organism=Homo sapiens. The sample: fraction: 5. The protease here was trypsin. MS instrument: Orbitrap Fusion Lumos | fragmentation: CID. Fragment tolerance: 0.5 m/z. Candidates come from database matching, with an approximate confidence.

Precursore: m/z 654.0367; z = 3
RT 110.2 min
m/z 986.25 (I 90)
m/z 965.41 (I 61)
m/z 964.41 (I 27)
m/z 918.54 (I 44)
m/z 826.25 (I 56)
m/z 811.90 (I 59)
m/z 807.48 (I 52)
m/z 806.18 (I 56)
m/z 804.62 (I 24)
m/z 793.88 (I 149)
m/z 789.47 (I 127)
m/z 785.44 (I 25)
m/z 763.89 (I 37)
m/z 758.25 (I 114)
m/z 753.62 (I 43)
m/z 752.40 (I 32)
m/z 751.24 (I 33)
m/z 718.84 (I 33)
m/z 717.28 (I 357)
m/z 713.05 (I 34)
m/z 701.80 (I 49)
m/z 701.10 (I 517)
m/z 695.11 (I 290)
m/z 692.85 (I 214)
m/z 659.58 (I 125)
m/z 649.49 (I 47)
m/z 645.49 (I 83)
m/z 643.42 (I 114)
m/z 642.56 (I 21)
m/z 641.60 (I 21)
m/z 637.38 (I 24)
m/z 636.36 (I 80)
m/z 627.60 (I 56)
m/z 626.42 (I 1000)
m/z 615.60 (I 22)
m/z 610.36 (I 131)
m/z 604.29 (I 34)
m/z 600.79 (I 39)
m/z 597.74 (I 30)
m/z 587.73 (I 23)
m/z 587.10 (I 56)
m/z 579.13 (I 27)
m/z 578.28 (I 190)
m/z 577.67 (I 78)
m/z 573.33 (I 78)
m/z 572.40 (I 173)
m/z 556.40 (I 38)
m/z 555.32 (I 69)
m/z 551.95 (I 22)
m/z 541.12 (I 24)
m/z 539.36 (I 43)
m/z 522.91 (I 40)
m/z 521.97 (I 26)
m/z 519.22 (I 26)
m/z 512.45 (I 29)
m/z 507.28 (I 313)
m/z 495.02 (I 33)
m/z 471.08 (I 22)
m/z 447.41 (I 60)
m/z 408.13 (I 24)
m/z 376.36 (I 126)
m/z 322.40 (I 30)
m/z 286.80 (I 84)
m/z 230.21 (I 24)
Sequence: (tmt)-SFTNFSQLYAPVK(tmt)
Assignment confidence: probable
Mods: a TMT 6/10/11-plex tag on the N-terminus and a TMT 6/10/11-plex tag on K13
Elemental formula: C87[13C]8H144N18[15N]2O24
Precursor mass error: +0.6 ppm
Backbone bonds with an ion: 5 of 12
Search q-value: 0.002
Species: Homo sapiens
Measured neutral mass: 1959.088 Da
What each peak is:
m/z 376.36: y1
m/z 572.40: y3
m/z 286.80: y3^2+
m/z 643.42: y4
m/z 641.60: y9^2+
m/z 578.28: b8^2+
m/z 659.58: b9^2+
m/z 695.11: b10^2+
m/z 626.42: y4-NH3
m/z 789.47: y5-NH3
m/z 573.33: y3 isotope
m/z 627.60: y4-NH3 isotope